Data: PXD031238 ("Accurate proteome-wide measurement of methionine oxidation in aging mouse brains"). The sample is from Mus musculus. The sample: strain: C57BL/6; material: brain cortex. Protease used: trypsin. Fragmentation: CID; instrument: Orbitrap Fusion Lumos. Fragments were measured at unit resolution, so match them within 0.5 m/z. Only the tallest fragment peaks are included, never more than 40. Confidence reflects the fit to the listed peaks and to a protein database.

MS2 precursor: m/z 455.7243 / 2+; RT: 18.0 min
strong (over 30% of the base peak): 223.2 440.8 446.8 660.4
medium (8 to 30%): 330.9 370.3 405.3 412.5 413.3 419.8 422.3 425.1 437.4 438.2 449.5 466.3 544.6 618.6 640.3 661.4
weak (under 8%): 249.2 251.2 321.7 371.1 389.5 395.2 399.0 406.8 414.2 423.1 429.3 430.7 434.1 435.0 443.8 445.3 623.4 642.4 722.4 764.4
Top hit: SYGHTFAK (90%)
Modifications: none
Calculated monoisotopic mass: 909.4345 Da
Error: -0.5 ppm
Share of listed intensity explained: 42%
Backbone bonds with an ion: 4 of 7
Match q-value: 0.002
Precursor neutral mass: 909.434 Da
Fragment matches:
466.3: y4
660.4: y6
330.9: y6^2
412.5: y7^2
251.2: b2
445.3: b4
764.4: b7
642.4: y6-18
223.2: a2
446.8: prec-18^2
661.4: y6 13C